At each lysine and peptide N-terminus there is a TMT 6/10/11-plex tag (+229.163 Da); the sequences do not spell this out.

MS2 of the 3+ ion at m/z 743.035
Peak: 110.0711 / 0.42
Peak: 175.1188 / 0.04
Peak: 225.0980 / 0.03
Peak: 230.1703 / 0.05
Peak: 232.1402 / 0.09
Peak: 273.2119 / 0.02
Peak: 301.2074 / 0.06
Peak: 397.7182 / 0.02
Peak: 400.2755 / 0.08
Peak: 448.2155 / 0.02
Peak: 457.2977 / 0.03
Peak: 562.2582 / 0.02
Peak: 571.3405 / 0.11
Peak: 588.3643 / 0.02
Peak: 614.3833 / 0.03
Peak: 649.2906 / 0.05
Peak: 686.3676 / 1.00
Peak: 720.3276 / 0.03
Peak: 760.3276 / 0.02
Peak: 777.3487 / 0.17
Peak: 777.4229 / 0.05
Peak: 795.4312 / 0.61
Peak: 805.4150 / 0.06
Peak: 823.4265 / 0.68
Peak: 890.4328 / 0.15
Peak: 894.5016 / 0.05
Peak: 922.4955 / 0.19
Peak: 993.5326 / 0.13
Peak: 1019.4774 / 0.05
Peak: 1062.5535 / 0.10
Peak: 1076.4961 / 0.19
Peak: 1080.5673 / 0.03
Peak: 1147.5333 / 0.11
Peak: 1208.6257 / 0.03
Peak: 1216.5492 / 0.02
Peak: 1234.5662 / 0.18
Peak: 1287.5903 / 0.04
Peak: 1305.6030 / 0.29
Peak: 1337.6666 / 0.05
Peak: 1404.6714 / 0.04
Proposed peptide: AVGNDHVASAGELGASNSEGR (prob. 0.99)
Modified residues: only the fixed ones
Chemical formula: C87[13C]4H148N29[15N]O35
Cleavages seen: 19 of 20
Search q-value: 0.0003
Neutral mass: 2226.083 Da
Residues whose order the peaks leave open: S18-E19
Fragment assignments: 110.0711 is imm H, 175.1188 is y1, 230.1703 is intact tag, 232.1402 is y2, 273.2119 is a1, 301.2074 is b1, 400.2755 is b2, 448.2155 is y4, 457.2977 is b3, 562.2582 is y5, 571.3405 is b4, 649.2906 is y6, 686.3676 is b5, 720.3276 is y7, 760.3276 is y8-NH3, 777.3487 is y8, 795.4312 is a6, 805.4150 is b6-H2O, 823.4265 is b6, 890.4328 is y9, 894.5016 is a7, 922.4955 is b7, 993.5326 is b8, 1019.4774 is y10, 1062.5535 is b9-H2O, 1076.4961 is y11, 1080.5673 is b9, 1147.5333 is y12, 1208.6257 is b11, 1216.5492 is y13-H2O, 1234.5662 is y13, 1287.5903 is y14-H2O, 1305.6030 is y14, 1337.6666 is b12, 1404.6714 is y15

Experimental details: Sample from Canis lupus familiaris. Proteolysis: trypsin. For these measurements the instrument was Orbitrap Fusion Lumos.